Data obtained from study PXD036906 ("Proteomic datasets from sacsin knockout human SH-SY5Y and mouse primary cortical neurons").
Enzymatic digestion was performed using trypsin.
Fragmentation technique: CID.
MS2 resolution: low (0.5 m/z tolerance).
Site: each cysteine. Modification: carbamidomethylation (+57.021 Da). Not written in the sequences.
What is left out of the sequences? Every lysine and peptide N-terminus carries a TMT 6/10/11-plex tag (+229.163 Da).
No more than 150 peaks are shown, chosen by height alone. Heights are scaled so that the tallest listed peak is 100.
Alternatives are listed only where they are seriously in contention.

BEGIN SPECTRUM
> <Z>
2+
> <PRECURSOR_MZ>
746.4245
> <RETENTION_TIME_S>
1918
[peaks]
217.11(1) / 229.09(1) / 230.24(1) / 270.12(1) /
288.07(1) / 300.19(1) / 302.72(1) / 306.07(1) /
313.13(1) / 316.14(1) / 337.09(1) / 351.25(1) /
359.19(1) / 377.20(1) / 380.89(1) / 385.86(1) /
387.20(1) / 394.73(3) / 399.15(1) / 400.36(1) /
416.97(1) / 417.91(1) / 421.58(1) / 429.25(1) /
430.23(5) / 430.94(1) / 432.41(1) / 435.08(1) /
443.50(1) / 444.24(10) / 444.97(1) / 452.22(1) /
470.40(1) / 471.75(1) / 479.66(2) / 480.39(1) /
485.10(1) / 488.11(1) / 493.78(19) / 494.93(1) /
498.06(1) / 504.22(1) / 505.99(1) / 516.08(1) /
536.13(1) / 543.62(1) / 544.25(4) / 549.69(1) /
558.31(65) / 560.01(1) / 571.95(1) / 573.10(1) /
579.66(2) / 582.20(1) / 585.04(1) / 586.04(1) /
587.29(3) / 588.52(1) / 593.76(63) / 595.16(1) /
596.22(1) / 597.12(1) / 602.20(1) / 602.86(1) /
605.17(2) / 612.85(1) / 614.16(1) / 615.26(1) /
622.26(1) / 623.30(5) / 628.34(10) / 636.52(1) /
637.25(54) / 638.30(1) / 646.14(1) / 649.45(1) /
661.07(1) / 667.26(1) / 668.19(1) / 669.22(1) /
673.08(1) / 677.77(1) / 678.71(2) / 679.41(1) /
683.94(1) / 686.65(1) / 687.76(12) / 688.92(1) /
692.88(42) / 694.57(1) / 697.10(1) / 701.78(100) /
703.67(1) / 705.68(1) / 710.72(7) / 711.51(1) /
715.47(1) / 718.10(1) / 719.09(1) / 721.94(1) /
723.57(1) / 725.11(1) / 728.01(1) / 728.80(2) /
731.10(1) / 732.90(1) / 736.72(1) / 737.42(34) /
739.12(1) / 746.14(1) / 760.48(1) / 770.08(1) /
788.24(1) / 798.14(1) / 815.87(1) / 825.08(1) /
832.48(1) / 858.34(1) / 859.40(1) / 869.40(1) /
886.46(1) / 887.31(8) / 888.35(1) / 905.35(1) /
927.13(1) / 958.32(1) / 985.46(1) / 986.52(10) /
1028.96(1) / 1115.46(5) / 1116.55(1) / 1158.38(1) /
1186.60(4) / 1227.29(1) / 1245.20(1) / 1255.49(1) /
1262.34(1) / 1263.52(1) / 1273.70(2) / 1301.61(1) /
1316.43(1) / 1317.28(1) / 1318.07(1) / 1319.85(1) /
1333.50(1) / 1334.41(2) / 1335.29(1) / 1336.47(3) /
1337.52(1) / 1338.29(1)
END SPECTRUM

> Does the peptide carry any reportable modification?
Modifications to report: none.

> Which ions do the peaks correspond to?
b1 +K 587.29; b5 986.52; b5(2+) 493.78; b6 +E 1115.46; b6(2+) 558.31; b7 +A 1186.60; b7(2+) 593.76; b8(2+) +S 637.25; b9(2+) +E 701.78; b8-H2O(2+) 628.34; b9-H2O(2+) 692.88; y9-H2O(2+) or b4(2+) 444.24; prec-H2O(2+) 737.42; b6+i 1116.55

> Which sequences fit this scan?
KNSVVEASEA - firm

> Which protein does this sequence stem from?
14-3-3 protein eta (Ywhah, P68510), residues 143 to 152.

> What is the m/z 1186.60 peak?
Ion: b7. m/z: 1186.60. Corresponds to the first 7 residues (KNSVVEA), charge 1+.

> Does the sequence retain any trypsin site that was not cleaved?
Missed cleavages: 1; C-terminal to K1.

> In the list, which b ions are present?
b1, b5, b6, b7, b8 and b9.